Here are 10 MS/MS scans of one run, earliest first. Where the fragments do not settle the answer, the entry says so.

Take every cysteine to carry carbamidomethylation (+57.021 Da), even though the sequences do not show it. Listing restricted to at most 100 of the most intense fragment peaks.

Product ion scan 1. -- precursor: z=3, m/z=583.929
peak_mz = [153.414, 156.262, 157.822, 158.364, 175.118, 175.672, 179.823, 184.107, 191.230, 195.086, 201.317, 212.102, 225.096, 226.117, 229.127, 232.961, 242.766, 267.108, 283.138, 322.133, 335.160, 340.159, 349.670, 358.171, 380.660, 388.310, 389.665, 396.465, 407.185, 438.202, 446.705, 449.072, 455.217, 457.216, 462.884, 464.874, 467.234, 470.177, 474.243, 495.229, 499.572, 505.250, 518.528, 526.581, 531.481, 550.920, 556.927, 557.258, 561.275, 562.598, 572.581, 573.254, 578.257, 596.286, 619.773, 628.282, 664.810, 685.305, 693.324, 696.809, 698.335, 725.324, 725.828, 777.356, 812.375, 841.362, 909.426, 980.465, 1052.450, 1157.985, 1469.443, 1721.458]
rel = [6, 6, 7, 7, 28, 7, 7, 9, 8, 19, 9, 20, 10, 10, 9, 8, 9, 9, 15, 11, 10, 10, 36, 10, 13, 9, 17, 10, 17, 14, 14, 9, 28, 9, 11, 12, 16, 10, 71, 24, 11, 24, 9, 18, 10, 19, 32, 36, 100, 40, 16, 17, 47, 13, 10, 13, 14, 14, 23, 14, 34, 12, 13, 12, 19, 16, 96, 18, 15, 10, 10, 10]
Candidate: GDKGHM[Oxidation]QAPNHSPW[Oxidation]R
How sure: leaning, 70%
Fragment assignments: y4 = 561.275; y7 = 909.426; y3 = 474.243; precursor-NH3^3 = 578.257; precursor-CH4SO^3 = 562.598; y5^2 = 349.670; y5 = 698.335; y1 = 175.118; y7^2 = 455.217; b5 = 495.229; y12-CH4SO^2 = 693.324; internal PN = 212.102; y6 = 812.375; internal GH = 195.086; y13^3 = 526.581; y8 = 980.465; a5 = 467.234; b8 = 841.362; b10 = 1052.450; b3-H2O = 283.138; y11-CH4SO^2 = 664.810; y11^2 = 696.809; y7-NH3^2 = 446.705; y10^2 = 628.282; y10-CH4SO^2 = 596.286; y12^2 isotope = 725.828; b8-CH4SO = 777.356; y12^2 = 725.324; b4 = 358.171; b4-H2O = 340.159; internal GHM[Oxidation]Q = 470.177; internal HS = 225.096; y10-NH3^2 = 619.773; y3-NH3 = 457.216; internal PN-CO = 184.107

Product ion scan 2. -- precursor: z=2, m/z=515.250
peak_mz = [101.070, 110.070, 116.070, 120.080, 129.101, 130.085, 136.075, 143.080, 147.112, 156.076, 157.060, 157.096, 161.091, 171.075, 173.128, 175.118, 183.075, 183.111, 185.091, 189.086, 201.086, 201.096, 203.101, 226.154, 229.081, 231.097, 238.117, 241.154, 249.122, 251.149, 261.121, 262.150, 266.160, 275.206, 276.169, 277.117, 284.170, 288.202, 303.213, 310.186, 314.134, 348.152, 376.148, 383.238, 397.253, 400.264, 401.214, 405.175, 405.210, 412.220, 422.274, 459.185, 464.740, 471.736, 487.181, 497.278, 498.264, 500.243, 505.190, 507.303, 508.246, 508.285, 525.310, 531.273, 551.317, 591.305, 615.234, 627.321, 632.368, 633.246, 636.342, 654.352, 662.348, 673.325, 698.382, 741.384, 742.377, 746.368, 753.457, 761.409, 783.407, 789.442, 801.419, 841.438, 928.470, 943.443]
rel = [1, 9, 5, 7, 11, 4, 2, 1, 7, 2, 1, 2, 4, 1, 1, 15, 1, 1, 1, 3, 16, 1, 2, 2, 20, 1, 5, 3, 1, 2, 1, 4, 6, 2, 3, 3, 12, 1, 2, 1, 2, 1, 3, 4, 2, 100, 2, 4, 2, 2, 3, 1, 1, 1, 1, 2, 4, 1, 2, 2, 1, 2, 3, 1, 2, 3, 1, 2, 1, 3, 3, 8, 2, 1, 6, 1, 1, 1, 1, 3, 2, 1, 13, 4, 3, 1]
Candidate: [Delta:H(2)C(2)]-SDFEQIHK
How sure: leaning, 75%
Fragment assignments: b2 = 229.081; a2 = 201.086; y6 = 801.419; y2 = 284.170; y1-H2O = 129.101; imm H = 110.070; y5 = 654.352; y1 = 147.112; imm F = 120.080; y2-H2O = 266.160; y1-NH3 = 130.085; internal FEQ = 405.175; y5-H2O = 636.342; b5 = 633.246; y4 = 525.310; b3 = 376.148; y6^2 = 401.214; y3 = 397.253; y4-NH3 = 508.285; b4 = 505.190; y6-H2O = 783.407; y4-H2O = 507.303; internal EQIH = 508.246; b4-H2O = 487.181; a3 = 348.152; imm Q = 101.070; b5-H2O = 615.234

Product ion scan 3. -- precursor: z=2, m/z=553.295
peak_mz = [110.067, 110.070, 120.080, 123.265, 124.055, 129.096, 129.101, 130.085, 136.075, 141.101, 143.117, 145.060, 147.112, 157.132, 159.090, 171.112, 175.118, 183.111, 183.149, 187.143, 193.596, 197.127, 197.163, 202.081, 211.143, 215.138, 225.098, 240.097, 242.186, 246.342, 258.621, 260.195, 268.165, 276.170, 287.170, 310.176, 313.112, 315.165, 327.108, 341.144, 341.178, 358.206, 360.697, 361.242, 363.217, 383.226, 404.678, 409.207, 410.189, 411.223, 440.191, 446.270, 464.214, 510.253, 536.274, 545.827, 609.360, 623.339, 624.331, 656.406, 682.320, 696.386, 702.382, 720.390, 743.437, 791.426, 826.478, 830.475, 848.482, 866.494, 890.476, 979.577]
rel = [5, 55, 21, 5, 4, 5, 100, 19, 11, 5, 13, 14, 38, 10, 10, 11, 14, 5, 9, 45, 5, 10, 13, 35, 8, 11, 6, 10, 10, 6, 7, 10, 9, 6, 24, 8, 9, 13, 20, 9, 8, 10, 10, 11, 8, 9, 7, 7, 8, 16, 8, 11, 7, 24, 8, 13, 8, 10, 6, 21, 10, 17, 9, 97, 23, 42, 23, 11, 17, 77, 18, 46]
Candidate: SGGLAPLGE[Methyl]YK
How sure: fairly confident, 90%
Bond coverage: 8 of 10
From protein: UvrABC system protein A (Fjoh_4509, A5FBB4)
Taxon: Flavobacterium johnsoniae
Fragment assignments: y1-H2O = 129.101; y6 = 720.390; y7 = 791.426; y1 = 147.112; b3 = 202.081; y4 = 510.253; a4 = 287.170; y1-NH3 = 130.085; internal PLGE[Methyl] = 411.223; b2 = 145.060; b4 = 315.165; imm Y = 136.075; y6^2 = 360.697; y5 = 623.339; internal PLG = 268.165; y6-H2O = 702.382; y2 = 310.176

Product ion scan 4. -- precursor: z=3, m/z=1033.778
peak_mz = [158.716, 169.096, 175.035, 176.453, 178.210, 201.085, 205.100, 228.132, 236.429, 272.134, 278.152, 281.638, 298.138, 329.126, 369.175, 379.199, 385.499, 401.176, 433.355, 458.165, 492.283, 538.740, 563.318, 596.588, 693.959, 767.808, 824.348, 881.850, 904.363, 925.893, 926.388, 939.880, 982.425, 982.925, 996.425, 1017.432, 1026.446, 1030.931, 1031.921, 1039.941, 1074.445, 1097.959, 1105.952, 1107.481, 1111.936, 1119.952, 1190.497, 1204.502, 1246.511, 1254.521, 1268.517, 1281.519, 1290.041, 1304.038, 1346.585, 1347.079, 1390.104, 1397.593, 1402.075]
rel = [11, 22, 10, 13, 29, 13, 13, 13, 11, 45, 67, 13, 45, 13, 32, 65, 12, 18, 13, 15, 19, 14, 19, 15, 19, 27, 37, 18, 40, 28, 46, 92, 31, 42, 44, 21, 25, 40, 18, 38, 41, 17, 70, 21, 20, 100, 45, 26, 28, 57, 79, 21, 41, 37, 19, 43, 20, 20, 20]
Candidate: RDEQGRENCTACGLCALSCPAEAITMK with an M+1 precursor
How sure: fairly confident, 90%
Bond coverage: 14 of 26
From protein: NADH-quinone oxidoreductase subunit I (nuoI, A5FKJ9)
Taxon: Flavobacterium johnsoniae
Fragment assignments: b19^2 = 1119.952; b16^2 = 939.880; b22^2 = 1268.517; y2 = 278.152; y3 = 379.199; b2 = 272.134; internal PAE = 298.138; b17^2 = 996.425; b18-H2O^2 = 1030.931; b15^2 = 904.363; b18^2 = 1039.941; b23^2 = 1304.038; b14^2 = 824.348; internal PAEA = 369.175; b10 = 1246.511; b13^2 = 767.808; internal PA = 169.096; y5 = 563.318; y4 = 492.283; b3 = 401.176; internal CPAE = 458.165; internal AE = 201.085; internal CPA = 329.126

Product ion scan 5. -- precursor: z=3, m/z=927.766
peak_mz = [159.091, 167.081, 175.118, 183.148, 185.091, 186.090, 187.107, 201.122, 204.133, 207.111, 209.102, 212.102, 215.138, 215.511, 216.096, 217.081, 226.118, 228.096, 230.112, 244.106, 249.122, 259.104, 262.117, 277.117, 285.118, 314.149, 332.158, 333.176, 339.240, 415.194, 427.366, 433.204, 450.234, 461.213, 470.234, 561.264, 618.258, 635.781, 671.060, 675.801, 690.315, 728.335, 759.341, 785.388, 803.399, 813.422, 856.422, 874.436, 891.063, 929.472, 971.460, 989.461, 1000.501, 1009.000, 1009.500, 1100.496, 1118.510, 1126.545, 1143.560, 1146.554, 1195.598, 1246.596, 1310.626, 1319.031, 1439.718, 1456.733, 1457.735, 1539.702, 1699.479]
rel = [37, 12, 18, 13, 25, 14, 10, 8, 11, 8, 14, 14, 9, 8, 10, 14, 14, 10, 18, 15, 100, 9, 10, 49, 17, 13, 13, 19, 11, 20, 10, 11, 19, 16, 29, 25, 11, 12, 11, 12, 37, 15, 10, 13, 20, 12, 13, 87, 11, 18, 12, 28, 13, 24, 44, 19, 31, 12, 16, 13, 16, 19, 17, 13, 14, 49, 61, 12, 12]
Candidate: FESGTGWPSFTQPIKEN[Deamidated]AIGYHADK
How sure: fairly confident, 90%
Bond coverage: 11 of 24
From protein: peptide-methionine (R)-S-oxide reductase (Fjoh_2552, A5FGT7)
Taxon: Flavobacterium johnsoniae
Fragment assignments: a2 = 249.122; y8 = 874.436; y13 isotope = 1457.735; y13 = 1456.733; b2 = 277.117; y18^2 isotope = 1009.500; y6 = 690.315; imm W = 159.091; y10 = 1118.510; y4 = 470.234; y9 = 989.461; internal PSFTQ = 561.264; internal PS = 185.091; y18^2 = 1009.000; y7 = 803.399; y3 = 333.176; y11 = 1246.596; y10-H2O = 1100.496; internal TQ = 230.112; internal GW = 244.106; internal ES = 217.081; internal QP = 226.118; internal TQ-H2O = 212.102; y13-NH3 = 1439.718; internal HA = 209.102; internal PSF = 332.158; internal PSF-H2O = 314.149; y7-H2O = 785.388; y8-H2O = 856.422; y9-H2O = 971.460; internal PS-H2O = 167.081; internal PIK = 339.240; internal PSFT = 433.204; internal GTG = 216.096; b2-H2O = 259.104

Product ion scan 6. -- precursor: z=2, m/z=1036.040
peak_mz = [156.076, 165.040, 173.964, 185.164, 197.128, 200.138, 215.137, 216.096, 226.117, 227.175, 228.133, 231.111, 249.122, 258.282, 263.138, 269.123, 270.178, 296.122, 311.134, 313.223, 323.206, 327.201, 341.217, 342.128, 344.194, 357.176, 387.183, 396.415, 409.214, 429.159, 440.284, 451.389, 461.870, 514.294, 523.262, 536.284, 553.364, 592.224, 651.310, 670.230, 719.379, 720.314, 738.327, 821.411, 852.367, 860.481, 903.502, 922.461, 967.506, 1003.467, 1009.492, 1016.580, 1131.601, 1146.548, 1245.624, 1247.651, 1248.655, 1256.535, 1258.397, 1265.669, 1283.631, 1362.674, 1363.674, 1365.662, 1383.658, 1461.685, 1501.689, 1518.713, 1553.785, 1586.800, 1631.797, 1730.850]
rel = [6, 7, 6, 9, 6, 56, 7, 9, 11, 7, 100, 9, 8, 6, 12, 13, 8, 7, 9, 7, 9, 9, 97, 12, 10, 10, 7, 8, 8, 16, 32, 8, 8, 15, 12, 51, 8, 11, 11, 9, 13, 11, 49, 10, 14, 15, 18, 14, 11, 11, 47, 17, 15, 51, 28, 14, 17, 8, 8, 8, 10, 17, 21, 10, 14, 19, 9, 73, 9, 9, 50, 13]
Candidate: NILVIGSEVHSTGLDMTTR[Dimethyl]
How sure: fairly confident, 85%
Bond coverage: 12 of 18
From protein: Beta-ketoacyl-[acyl-carrier-protein] synthase III (fabH, A5FNC5)
Taxon: Flavobacterium johnsoniae
Fragment assignments: b2 = 228.133; b3 = 341.217; y14 = 1518.713; a2 = 200.138; y10 = 1146.548; y4 = 536.284; y15 = 1631.797; y9 = 1009.492; b4 = 440.284; y11 = 1245.624; y13 = 1461.685; b11-H2O = 1131.601; y8 = 922.461; y16 = 1730.850; y5 = 651.310; y7 = 821.411; b3-H2O = 323.206; y14-NH3 = 1501.689; b5 = 553.364; internal VIG = 270.178; a3 = 313.223; internal IL = 227.175; internal IGSE = 387.183

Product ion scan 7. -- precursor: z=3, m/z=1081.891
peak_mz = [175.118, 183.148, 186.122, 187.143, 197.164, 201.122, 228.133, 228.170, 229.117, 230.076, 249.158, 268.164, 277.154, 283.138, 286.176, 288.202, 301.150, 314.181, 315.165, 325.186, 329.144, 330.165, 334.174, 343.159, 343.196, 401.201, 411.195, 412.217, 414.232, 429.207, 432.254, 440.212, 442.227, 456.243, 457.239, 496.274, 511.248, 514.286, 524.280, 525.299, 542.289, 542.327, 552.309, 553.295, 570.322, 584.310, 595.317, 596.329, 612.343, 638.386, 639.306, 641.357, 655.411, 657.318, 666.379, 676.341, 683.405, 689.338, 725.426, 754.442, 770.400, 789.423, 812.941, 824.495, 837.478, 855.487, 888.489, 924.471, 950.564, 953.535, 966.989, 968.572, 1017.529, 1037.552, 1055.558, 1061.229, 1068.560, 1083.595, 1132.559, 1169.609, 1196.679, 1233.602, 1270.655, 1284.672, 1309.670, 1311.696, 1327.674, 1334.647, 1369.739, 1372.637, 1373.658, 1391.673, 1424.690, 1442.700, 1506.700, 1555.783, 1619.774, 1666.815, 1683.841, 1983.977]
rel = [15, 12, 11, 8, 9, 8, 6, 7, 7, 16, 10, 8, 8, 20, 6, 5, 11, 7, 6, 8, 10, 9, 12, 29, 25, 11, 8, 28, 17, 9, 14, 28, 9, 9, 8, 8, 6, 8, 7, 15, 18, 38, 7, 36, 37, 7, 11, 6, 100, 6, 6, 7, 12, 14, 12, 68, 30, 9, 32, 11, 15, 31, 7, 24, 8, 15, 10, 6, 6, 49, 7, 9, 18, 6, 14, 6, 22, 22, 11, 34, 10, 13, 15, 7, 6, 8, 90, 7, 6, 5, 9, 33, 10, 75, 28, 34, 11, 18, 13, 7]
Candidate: KVDNIIATIDLN[Deamidated]GKQIDGTTDEVLPM[Oxidation]GSIR
How sure: fairly confident, 90%
Bond coverage: 24 of 29
From protein: Transketolase domain protein (Fjoh_0048, A5FNX7)
Taxon: Flavobacterium johnsoniae
Fragment assignments: y6-CH4SO = 612.343; y13-CH4SO = 1327.674; y14-CH4SO = 1442.700; y6 = 676.341; y9-CH4SO = 953.535; a5 = 542.327; b5 = 570.322; b5-NH3 = 553.295; y11-CH4SO = 1169.609; y15-CH4SO = 1555.783; y13 = 1391.673; y7-CH4SO = 725.426; y7 = 789.423; b6 = 683.405; internal DNI = 343.159; y14 = 1506.700; b4-NH3 = 440.212; b3 = 343.196; y8-CH4SO = 824.495; y10-CH4SO = 1068.560; b10 = 1083.595; y9 = 1017.529; internal LN[Deamidated]GK = 414.232; y1 = 175.118; y12-CH4SO = 1270.655; b8 = 855.487; y4 = 432.254; y11 = 1233.602; y16-CH4SO = 1683.841; a6 = 655.411; b6-NH3 = 666.379; y10 = 1132.559; internal ATID = 401.201; b7 = 754.442; internal N[Deamidated]GK = 301.150; y15 = 1619.774; internal VDN = 329.144; b11 = 1196.679; y8 = 888.489; internal N[Deamidated]GKQ = 429.207; y6-NH3^2 = 330.165; internal DNII = 456.243; b9 = 968.572; internal VDNI = 442.227; y13-H2O = 1373.658; b4 = 457.239; internal IAT-H2O = 268.164; b12 = 1311.696; b5-NH3^2 = 277.154; b3-H2O = 325.186; b8-H2O = 837.478; b15^2 = 812.941; y12 = 1334.647; internal GKQ = 314.181; b24^2 = 1284.672; b2 = 228.170; y19-CH4SO = 1983.977; y18^2 = 966.989; b5-H2O = 552.309; internal IAT = 286.176; b9-H2O = 950.564; y2 = 288.202

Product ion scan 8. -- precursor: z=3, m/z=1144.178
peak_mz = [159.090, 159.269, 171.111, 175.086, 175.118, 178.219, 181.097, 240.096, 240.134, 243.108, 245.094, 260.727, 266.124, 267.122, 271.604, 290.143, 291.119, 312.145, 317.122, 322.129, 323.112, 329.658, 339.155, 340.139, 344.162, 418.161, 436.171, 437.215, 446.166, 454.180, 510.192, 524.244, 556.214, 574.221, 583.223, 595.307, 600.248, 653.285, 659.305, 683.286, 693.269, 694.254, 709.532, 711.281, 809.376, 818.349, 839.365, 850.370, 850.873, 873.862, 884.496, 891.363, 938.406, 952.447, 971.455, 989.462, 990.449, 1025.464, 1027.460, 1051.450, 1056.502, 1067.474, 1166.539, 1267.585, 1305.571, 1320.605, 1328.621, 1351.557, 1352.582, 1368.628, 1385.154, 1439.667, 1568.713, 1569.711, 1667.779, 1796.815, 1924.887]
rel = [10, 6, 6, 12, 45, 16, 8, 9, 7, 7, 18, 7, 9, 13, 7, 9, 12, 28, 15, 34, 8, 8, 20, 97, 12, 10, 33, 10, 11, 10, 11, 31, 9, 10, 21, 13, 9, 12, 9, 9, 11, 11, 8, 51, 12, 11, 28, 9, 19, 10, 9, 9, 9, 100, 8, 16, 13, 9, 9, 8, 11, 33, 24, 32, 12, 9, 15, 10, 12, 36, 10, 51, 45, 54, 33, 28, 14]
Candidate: HW[Oxidation]NEQPM[Oxidation]VSLDHQEVEATTVDLWESFDR
How sure: leaning, 65%
Alternatives: H[Oxidation]WNEQPM[Oxidation]VSLDHQEVEATTVDLWESFDR, doubtful, 5%
Localization is not certain.
Fragment assignments (first sequence): y7 = 952.447; b2 = 340.139; y13 isotope = 1569.711; b5 = 711.281; y12 = 1439.667; y13 = 1568.713; y1 = 175.118; y11 = 1368.628; b2-H2O = 322.129; b3-H2O = 436.171; y14 = 1667.779; y8 = 1067.474; y10 = 1267.585; y4 = 524.244; a2 = 312.145; y6 = 839.365; y15 = 1796.815; y9 = 1166.539; b4 = 583.223; internal PM[Oxidation] = 245.094; internal W[Oxidation]N = 317.122; y16 = 1924.887; internal PM[Oxidation]V = 344.162; b11-CH4SO = 1305.571; y5 = 653.285; internal DHQE = 510.192; b5-NH3 = 694.254; b5-H2O = 693.269; internal W[Oxidation]NE = 446.166; b14-NH3^2 = 873.862; y3 = 437.215; internal W[Oxidation]NEQ = 574.221; b11-H2O = 1351.557; b3 = 454.180; imm W = 159.090; internal HQ = 266.124; y2 = 290.143; b7-CH4SO = 891.363; a5 = 683.286; internal PM[Oxidation]VSLD = 659.305

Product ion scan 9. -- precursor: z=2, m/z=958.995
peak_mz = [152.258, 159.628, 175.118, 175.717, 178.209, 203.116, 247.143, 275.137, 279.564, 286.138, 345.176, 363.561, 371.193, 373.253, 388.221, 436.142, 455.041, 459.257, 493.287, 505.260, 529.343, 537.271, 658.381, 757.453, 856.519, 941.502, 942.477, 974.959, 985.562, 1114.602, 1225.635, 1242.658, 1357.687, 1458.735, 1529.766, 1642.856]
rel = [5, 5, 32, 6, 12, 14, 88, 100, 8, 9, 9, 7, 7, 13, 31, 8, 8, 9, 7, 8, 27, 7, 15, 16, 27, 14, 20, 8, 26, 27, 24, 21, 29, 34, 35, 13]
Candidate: [Delta:H(2)C(2)]-TFIATDQEEVVEGVVVR
How sure: leaning, 70%
Fragment assignments: b2 = 275.137; a2 = 247.143; y14 = 1529.766; y13 = 1458.735; y1 = 175.118; b3 = 388.221; y12 = 1357.687; y8 = 856.519; y10 = 1114.602; y5 = 529.343; y9 = 985.562; y11-NH3 = 1225.635; y11 = 1242.658; y7 = 757.453; y6 = 658.381; y3 = 373.253; y15 = 1642.856; b4 = 459.257; internal VEG = 286.138; y9^2 = 493.287

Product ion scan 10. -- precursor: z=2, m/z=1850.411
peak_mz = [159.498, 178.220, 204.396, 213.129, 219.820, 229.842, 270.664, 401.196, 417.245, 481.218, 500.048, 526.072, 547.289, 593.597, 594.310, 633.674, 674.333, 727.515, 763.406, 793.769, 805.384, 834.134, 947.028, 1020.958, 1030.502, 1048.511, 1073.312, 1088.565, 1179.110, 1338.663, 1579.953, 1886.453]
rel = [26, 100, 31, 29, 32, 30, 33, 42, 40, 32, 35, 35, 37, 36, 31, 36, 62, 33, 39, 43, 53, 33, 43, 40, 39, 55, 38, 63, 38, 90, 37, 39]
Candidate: GLGEIGGFGPYIPVEYGGAGLDQISYGLIMQEIER with an M+1 precursor
How sure: tentative, 60%
Fragment assignments: y11 = 1338.663; y9 = 1088.565; b11 = 1048.511; y6 = 805.384; y3 = 417.245; b11-H2O = 1030.502

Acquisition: The sample under study is from Flavobacterium johnsoniae UW101. Conditions of this sample: strain: UW101; material: soluble fraction; extract: SDS-PAGE gel bands, trypsin digest. For digestion, trypsin was used. Source instrument: Orbitrap Fusion Lumos.